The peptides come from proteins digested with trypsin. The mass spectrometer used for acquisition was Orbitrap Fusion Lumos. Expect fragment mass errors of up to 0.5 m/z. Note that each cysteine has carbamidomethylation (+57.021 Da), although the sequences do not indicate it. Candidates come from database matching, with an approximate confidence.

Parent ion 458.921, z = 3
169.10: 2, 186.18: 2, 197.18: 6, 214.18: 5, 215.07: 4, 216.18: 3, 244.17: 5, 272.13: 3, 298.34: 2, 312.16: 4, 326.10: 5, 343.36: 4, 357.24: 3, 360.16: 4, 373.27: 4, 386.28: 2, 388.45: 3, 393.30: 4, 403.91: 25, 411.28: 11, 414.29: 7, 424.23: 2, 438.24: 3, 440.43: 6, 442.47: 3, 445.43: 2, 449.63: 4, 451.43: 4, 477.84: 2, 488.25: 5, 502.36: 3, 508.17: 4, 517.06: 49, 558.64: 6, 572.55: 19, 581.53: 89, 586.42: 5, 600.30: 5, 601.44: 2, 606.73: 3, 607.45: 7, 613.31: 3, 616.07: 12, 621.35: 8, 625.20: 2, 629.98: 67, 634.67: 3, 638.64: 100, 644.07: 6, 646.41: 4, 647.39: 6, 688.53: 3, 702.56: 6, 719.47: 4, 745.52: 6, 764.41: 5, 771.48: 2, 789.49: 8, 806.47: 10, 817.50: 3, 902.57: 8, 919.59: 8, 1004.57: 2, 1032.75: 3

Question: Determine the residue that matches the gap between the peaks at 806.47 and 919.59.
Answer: Difference 113.12, in line with leucine or isoleucine (L/I) (residue mass 113.08).

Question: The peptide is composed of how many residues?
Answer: Length: 12 residues.

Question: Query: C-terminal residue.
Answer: R (arginine).

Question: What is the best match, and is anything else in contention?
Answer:
* VNEILSGSFRPR, 99%

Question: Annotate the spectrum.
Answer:
a2: 186.18
b2: 214.18
y2: 272.13
y6^2: 360.16
y7^2: 403.91
y3-NH3: 411.28
b4-H2O: 438.24
y9^2: 517.06
y10-H2O^2: 572.55
y10^2: 581.53
y11^2: 638.64
y6: 719.47
y7-NH3: 789.49
y7: 806.47
y8: 919.59